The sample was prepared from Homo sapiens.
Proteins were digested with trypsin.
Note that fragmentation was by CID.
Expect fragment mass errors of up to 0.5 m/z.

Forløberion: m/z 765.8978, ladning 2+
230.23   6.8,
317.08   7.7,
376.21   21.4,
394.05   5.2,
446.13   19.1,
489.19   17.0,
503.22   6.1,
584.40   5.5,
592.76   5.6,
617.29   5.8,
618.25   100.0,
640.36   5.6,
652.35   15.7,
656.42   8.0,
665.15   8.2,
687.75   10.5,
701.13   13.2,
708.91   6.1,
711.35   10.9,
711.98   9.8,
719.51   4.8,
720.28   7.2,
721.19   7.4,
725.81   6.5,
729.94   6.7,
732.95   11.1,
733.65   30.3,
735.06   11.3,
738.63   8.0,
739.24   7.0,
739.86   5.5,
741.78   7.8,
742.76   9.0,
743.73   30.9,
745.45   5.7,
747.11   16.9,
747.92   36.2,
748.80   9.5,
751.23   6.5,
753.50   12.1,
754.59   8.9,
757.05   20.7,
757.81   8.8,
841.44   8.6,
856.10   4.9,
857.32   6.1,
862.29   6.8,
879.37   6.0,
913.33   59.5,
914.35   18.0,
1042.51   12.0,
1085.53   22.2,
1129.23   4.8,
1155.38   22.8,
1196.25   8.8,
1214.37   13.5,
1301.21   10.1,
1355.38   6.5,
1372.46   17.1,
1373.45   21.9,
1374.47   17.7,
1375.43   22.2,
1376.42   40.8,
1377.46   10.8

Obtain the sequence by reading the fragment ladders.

The 2+ precursor at m/z 765.8978 corresponds to a neutral mass of 1529.781 Da.

y ladder as read from the C-terminus, with water plus a proton (19.018) as the base:
y1 376.21: +357.19 = K(+229.16)
y2 489.19: +112.98 = L/I
y3 652.35: +163.16 = Y
y4 753.50: +101.15 = T
y5 913.33: +159.83 = C(+57.02)
y7 1085.53: +172.20 = a gap that fits A + T, or D + G (order open)
y8 1214.37: +128.84 = E
The last y ion falls 316.42 short of MH+, which corresponds to S with the terminal +229.16

Starting from a proton (1.007), the b series reads from the N-terminus:
b1 317.08: +316.07 = S with the terminal +229.16
b2 446.13: +129.05 = E
b3 503.22: +57.09 = G
b4 618.25: +115.03 = D
b6 879.37: +261.12 = a gap that fits C(+57.02) + T, or F + N, or M(+15.99) + N (order open)
b7 1042.51: +163.14 = Y
b8 1155.38: +112.87 = L/I
What remains between the final b ion and the whole peptide (MH+, less water)? 357.40 = K(+229.16)

We match the spectrum to [TMT6plex]-SEGDC[Carbamidomethyl]TYLK[TMT6plex], calculated mass 1529.780 Da. Telling L from I takes more than these masses.

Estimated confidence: secure, 99%
Fragment ions:
  618.25 b4
  913.33 y5
  1155.38 b8
  1085.53 y7
  376.21 y1
  757.05 parent-H2O^2
  446.13 b2
  914.35 y5 13C
  489.19 y2
  652.35 y3
  1214.37 y8
  753.50 y4
  1042.51 b7
  317.08 b1
  862.29 b6-NH3
  503.22 b3
  879.37 b6